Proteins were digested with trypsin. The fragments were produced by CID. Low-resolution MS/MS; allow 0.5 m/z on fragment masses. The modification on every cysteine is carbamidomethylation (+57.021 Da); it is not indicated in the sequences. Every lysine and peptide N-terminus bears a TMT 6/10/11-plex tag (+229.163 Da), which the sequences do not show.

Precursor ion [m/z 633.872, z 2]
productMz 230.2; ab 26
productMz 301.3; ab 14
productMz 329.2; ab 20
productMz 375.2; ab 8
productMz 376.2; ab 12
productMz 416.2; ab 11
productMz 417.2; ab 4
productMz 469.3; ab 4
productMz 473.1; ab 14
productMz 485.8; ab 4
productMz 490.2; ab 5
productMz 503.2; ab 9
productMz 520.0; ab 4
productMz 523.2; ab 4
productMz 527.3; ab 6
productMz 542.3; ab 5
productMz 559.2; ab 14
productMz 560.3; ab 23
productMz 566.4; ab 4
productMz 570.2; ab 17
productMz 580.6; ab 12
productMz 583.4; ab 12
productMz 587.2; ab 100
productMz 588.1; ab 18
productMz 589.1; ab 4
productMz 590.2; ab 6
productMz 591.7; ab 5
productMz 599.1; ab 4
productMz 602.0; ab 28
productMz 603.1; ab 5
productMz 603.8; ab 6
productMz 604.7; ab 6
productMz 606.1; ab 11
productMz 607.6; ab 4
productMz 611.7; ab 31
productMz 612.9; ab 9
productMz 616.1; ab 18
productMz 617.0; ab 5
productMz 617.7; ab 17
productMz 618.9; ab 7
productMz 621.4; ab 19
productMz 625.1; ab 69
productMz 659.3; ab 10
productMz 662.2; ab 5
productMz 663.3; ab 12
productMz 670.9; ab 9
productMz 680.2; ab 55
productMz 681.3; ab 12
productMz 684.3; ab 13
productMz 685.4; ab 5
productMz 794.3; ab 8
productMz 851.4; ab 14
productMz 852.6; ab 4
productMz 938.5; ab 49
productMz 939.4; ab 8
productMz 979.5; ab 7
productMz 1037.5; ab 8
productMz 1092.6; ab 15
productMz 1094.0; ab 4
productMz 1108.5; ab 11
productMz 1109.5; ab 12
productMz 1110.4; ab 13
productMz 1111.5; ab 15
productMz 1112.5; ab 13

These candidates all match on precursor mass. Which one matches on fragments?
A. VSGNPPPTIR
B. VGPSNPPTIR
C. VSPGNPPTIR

Best fit: A

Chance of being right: 0.99
Annotated peaks: a1 = 301.3, b1 = 329.2, b2 = 416.2, y4-NH3 = 469.3, b3 = 473.1, a4 = 559.2, y5-NH3 = 566.4, b4-NH3 = 570.2, y5 = 583.4, b4 = 587.2, b4 isotope = 588.1, precursor-H2O++ = 625.1, y6-H2O = 662.2, y6-NH3 = 663.3, y6 = 680.2, y6 isotope = 681.3, b5 = 684.3, b5 isotope = 685.4, y7 = 794.3, y8 = 851.4, y8 isotope = 852.6, y9 = 938.5, y9 isotope = 939.4, b8 = 979.5, b9 = 1092.6